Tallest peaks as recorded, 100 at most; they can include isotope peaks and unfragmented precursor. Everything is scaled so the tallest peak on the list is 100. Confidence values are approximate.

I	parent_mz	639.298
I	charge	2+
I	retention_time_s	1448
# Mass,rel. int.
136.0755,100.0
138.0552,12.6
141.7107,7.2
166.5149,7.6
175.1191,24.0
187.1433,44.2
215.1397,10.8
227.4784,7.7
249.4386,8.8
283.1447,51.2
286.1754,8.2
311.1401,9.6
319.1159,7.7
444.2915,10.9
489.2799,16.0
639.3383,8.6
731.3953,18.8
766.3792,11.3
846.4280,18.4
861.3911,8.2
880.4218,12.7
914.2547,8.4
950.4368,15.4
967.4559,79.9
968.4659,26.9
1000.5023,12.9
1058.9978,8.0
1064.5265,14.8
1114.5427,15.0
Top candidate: YFSNNYNSLR
Estimated confidence: almost certain
Modified residues: none
Theoretical neutral mass: 1276.5836 Da
Matched intensity: 62%
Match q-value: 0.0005
Labelled peaks:
- 136.0755: immonium Y
- 175.1191: y(1)
- 283.1447: a(2)
- 311.1401: b(2)
- 489.2799: y(4)
- 766.3792: y(6)
- 880.4218: y(7)
- 950.4368: y(8)-NH3
- 967.4559: y(8)
- 968.4659: y(8)+i
- 1114.5427: y(9)

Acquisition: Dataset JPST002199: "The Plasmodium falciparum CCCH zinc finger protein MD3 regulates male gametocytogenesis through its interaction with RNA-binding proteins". The sample: organism: Plasmodium falciparum. Digest: trypsin. Fragmentation type: HCD.